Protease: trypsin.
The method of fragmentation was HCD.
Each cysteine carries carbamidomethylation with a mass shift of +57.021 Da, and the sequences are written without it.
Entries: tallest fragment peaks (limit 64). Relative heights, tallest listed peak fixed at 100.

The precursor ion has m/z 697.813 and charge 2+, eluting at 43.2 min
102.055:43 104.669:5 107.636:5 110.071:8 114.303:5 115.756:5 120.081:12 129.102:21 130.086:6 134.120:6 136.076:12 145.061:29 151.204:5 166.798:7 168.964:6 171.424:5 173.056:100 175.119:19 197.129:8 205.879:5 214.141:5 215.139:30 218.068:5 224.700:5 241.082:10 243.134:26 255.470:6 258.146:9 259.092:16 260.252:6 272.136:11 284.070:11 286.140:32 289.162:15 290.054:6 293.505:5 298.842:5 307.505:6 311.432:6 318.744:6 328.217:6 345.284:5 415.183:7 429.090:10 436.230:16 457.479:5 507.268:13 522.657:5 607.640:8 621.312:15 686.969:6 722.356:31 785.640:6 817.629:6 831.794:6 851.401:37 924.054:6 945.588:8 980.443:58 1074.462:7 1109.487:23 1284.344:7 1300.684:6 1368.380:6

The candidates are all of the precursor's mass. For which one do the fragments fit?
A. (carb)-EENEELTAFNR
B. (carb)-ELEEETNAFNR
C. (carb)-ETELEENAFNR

Select B ((carb)-ELEEETNAFNR). Matches (b and y ions) = 5 for A, 12 for B and 6 for C.

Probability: 0.99
Labelled peaks: {"y1": 175.119, "y2": 289.162, "y3": 436.230, "y4": 507.268, "y5": 621.312, "y6": 722.356, "y7": 851.401, "y8": 980.443, "y9": 1109.487, "b1": 173.056, "b2": 286.140, "b3": 415.183, "y2-NH3": 272.136, "a1": 145.061, "a2": 258.146, "int LE-CO": 215.139, "int EE-H2O": 241.082, "int LE": 243.134, "int EE": 259.092, "E immonium": 102.055, "F immonium": 120.081}